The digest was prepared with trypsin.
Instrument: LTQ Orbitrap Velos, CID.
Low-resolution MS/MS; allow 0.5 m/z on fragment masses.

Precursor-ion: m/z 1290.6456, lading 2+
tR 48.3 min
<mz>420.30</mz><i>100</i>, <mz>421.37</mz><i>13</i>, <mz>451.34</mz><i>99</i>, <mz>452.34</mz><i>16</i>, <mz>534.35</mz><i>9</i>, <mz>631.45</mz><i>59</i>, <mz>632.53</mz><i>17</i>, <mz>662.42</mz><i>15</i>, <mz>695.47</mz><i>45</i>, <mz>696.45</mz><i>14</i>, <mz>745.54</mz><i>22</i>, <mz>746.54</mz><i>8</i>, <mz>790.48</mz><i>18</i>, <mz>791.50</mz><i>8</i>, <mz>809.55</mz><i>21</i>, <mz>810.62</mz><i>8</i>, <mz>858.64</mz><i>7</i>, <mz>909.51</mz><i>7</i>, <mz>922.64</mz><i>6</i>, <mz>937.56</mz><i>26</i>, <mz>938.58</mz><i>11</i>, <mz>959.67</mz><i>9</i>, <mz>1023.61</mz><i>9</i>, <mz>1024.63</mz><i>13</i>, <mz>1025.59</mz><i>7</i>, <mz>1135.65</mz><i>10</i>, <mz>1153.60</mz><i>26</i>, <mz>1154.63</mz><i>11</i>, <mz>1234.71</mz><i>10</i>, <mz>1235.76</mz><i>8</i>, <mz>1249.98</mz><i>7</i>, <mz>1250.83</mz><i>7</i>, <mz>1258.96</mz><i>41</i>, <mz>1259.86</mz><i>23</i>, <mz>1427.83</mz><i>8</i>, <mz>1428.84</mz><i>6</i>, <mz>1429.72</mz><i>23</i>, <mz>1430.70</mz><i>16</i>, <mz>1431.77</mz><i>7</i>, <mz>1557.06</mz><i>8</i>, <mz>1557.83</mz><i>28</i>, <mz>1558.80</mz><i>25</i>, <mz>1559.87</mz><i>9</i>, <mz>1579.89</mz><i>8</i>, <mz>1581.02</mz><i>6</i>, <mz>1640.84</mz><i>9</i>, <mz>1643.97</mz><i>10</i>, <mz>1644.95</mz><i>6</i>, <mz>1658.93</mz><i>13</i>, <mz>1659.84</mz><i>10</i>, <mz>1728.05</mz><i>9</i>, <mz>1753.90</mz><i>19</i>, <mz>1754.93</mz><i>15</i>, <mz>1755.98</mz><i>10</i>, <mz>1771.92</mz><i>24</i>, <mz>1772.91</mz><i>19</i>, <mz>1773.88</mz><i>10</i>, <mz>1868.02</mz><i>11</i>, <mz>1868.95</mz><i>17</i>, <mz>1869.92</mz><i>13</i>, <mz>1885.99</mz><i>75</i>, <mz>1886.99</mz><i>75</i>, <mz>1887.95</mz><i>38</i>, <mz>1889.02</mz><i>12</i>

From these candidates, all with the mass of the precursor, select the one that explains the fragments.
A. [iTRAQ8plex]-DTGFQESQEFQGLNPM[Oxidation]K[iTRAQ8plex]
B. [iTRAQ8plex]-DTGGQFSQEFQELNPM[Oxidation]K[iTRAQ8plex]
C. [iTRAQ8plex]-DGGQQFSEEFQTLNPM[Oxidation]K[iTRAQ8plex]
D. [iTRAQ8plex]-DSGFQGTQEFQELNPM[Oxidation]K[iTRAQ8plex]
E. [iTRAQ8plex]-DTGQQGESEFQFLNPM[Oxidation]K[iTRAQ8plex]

[iTRAQ8plex]-DGGQQFSEEFQTLNPM[Oxidation]K[iTRAQ8plex] (C). Matched b and y ion counts: 9 for A, 9 for B, 21 for C, 9 for D and 9 for E.

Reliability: 0.99
Interpreted peaks:
420.30  b1
451.34  y1
1885.99  b14
1886.99  b14 13C
695.47  y3
1557.83  b11
1153.60  b8
937.56  b6
1558.80  b11 13C
1771.92  b13
1429.72  b10
809.55  y4
1772.91  b13 13C
1753.90  b13-H2O
790.48  b5
1868.95  b14-NH3
452.34  y1 13C
1430.70  b10 13C
662.42  b4
696.45  y3 13C
421.37  b1 13C
1658.93  b12
1869.92  b14-NH3 13C
1024.63  b7
1868.02  b14-H2O
1154.63  b8 13C
938.58  b6 13C
1135.65  b8-H2O
1659.84  b12 13C
1643.97  y11
1023.61  y6
534.35  b3
1640.84  b12-H2O
1427.83  y9
810.62  y4 13C
1025.59  b7 13C
909.51  a6
922.64  y5
1428.84  y9 13C
1644.95  y11 13C